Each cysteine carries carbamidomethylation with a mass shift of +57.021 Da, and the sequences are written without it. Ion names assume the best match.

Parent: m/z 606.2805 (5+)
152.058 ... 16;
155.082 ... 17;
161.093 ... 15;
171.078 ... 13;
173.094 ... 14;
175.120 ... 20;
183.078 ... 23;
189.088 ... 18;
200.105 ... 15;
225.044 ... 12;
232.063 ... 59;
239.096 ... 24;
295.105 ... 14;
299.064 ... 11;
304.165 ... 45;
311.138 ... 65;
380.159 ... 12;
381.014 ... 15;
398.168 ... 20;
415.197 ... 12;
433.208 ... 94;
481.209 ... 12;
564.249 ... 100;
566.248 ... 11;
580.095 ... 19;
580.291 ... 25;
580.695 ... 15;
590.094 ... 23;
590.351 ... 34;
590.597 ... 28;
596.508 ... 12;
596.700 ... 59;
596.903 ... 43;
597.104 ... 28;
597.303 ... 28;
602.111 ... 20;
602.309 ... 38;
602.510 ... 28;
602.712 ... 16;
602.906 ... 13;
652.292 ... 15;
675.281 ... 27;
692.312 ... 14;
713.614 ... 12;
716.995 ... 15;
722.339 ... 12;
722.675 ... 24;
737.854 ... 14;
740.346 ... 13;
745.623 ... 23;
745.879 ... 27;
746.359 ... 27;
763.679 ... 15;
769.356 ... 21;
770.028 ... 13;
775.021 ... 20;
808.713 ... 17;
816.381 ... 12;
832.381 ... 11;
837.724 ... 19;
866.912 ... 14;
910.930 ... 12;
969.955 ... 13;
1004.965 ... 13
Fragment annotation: 173.094 = a2 | 175.120 = y1 | 183.078 = b2-H2O | 304.165 = y2 | 311.138 = b3-H2O | 398.168 = b4-H2O | 415.197 = y3-H2O | 433.208 = y3 | 564.249 = y4 | 652.292 = y11^2 | 675.281 = y5-NH3 | 692.312 = y5 | 722.339 = y19^3 | 722.675 = y19^3 iso1 | 775.021 = y21^3 | 808.713 = y22^3 | 837.724 = y23^3
Proposed peptides:
#1 EAQSTSTSATAASHTRHPEGVNDQMEER [0.90]
PTMs: none
Molecular formula: C119H191N41O50S
Precursor error: +9.1 ppm
Intensity explained: 36%
Source protein: Melanoma-associated antigen B10 (MAGEB10, Q96LZ2)
Observed mass: 3026.366 Da

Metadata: Sample source (organism): Homo sapiens. The digesting enzyme was trypsin. Peptides were fragmented with HCD.